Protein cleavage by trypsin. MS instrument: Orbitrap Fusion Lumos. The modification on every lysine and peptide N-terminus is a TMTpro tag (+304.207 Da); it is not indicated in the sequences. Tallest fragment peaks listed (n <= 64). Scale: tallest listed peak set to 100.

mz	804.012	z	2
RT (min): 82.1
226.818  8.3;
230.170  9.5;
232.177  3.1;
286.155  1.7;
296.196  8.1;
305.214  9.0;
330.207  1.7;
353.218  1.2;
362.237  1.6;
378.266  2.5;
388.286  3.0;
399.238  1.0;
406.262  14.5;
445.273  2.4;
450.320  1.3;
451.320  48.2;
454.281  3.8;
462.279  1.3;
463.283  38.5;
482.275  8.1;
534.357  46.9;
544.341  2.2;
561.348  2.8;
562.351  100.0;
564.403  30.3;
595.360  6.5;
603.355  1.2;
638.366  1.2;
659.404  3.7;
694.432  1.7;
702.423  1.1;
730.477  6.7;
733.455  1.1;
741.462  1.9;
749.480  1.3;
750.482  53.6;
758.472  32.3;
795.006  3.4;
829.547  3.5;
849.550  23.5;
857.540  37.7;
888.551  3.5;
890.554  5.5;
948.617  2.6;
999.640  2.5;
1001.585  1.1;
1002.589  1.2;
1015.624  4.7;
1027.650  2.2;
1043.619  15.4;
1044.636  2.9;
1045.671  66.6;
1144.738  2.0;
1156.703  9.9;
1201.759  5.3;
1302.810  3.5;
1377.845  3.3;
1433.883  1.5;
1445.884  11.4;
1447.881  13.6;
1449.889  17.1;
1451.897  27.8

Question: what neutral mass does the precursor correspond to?
1606.009 Da, found by subtracting 1.00728 from the m/z and multiplying the difference by 2.

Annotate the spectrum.
- 451.320: y1+ +K
- 564.403: y2+ +I
- 750.482: y3+ +W
- 849.550: y4+ +V
- 948.617: y5+ +V
- 1045.671: y6+ +P
- 1144.738: y7+ +V
- 1201.759: y8+ +G
- 406.262: b1+ +T
- 463.283: b2+ +G
- 562.351: b3+ +V
- 659.404: b4+ +P
- 758.472: b5+ +V
- 857.540: b6+ +V
- 1043.619: b7+ +W
- 1156.703: b8+ +I
- 733.455: y3-NH3+
- 445.273: b2-H2O+
- 544.341: b3-H2O+
- 378.266: a1+
- 534.357: a3+
- 730.477: a5+
- 829.547: a6+
- 1015.624: a7+
- 795.006: p-H2O++
- 286.155: internal VW
- 296.196: internal VPV
- 353.218: internal GVPV
- 399.238: internal VWI
- 482.275: internal PVVW
- 595.360: internal PVVWI
- 305.214: cleaved tag

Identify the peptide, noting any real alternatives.
TGVPVVWIK [0.99]

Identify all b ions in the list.
b1, b2, b3, b4, b5, b6, b7 and b8.

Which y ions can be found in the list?
y1, y2, y3, y4, y5, y6, y7 and y8.